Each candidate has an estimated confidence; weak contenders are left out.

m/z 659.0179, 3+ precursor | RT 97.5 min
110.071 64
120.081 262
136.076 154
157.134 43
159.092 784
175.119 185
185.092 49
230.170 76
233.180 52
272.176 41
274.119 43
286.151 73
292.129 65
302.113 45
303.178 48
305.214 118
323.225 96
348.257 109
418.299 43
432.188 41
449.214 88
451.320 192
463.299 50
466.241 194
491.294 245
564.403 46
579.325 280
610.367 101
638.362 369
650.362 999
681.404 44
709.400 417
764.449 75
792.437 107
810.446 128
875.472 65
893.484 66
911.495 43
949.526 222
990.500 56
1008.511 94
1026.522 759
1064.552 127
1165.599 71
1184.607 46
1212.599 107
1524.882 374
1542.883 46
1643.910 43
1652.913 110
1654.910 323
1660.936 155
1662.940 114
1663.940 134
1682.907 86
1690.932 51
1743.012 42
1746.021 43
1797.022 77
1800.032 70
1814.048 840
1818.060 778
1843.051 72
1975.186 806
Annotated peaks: y1 at 175.119 | y2 at 303.178 | y3 at 466.241 | y4 at 579.325 | y5 at 650.362 | y7 at 949.526 | y8 at 1064.552 | y9 at 1165.599 | b1 at 491.294 | b2 at 638.362 | b3 at 709.400 | b4 at 810.446 | b5 at 911.495 | b6 at 1026.522 | b7 at 1212.599 | y2-17 at 286.151 | y3-17 at 449.214 | b4-18 at 792.437 | b5-18 at 893.484 | b6-18 at 1008.511 | a1 at 463.299 | a2 at 610.367 | a3 at 681.404 | a7 at 1184.607 | int. DW-28 at 274.119 | int. YQ at 292.129 | int. DW at 302.113 | immonium F at 120.081 | immonium Y at 136.076 | immonium W at 159.092 | intact tag at 305.214
Shortlist:
1. (tmtpro)-WFATTDWIAIYQR, 0.99
Modified residues: a TMTpro tag on the N-terminus; Formula: C89[13C]7H136N20[15N]2O23; Theoretical neutral mass: 1974.0324 Da; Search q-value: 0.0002; Neutral mass: 1974.032 Da

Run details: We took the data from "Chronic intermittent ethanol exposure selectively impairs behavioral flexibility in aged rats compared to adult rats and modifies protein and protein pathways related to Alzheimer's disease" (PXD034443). The sample material stems from Rattus norvegicus. Recorded for this sample: material: hippocampus; time: aged (70 weeks old at start); tmt mix: ethanol gavage and water gavage rats; fraction: 20. Proteolytic enzyme: trypsin. Analysis was carried out on Q Exactive HF.